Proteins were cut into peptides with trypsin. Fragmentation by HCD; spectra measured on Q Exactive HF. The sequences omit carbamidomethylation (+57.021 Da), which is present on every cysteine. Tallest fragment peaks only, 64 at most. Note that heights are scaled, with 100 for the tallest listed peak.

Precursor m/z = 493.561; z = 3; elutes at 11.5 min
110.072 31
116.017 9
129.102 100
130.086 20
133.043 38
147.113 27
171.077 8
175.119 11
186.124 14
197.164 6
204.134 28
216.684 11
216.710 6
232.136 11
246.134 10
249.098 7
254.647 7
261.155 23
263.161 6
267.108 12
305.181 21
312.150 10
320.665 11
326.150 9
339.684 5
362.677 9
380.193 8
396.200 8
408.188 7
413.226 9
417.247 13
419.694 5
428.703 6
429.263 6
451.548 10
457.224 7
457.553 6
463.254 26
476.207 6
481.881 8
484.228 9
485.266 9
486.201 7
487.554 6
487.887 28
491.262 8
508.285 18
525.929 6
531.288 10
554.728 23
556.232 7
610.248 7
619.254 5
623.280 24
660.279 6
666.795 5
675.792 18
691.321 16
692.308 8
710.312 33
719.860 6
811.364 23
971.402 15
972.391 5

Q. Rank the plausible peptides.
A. KLEHCTSCGTTGK
Posterior probability: 99%

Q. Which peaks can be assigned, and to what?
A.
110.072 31 imm. H
116.017 9 unassigned
129.102 100 y1-18
130.086 20 y1-17
133.043 38 imm. C(cam)
147.113 27 y1
171.077 8 unassigned
175.119 11 unassigned
186.124 14 y2-18
197.164 6 unassigned
204.134 28 y2
216.684 11 unassigned
216.710 6 unassigned
232.136 11 unassigned
246.134 10 b4-17(2+)
249.098 7 EH-18 internal
254.647 7 b4(2+)
261.155 23 unassigned
263.161 6 unassigned
267.108 12 EH internal
305.181 21 y3
312.150 10 y6(2+)
320.665 11 unassigned
326.150 9 b5-17(2+)
339.684 5 unassigned
362.677 9 unassigned
380.193 8 LEH internal
396.200 8 unassigned
408.188 7 unassigned
413.226 9 unassigned
417.247 13 unassigned
419.694 5 b7-18(2+)
428.703 6 b7(2+)
429.263 6 unassigned
451.548 10 unassigned
457.224 7 unassigned
457.553 6 unassigned
463.254 26 y5
476.207 6 unassigned
481.881 8 unassigned
484.228 9 unassigned
485.266 9 unassigned
486.201 7 y9(2+)
487.554 6 parent-18(3+)
487.887 28 parent-17(3+)
491.262 8 b4-17
508.285 18 b4
525.929 6 unassigned
531.288 10 unassigned
554.728 23 y10(2+)
556.232 7 unassigned
610.248 7 y11-18(2+)
619.254 5 y11(2+)
623.280 24 y6
660.279 6 unassigned
666.795 5 b12(2+)
675.792 18 y12(2+)
691.321 16 unassigned
692.308 8 y7-18
710.312 33 y7
719.860 6 unassigned
811.364 23 y8
971.402 15 y9
972.391 5 unassigned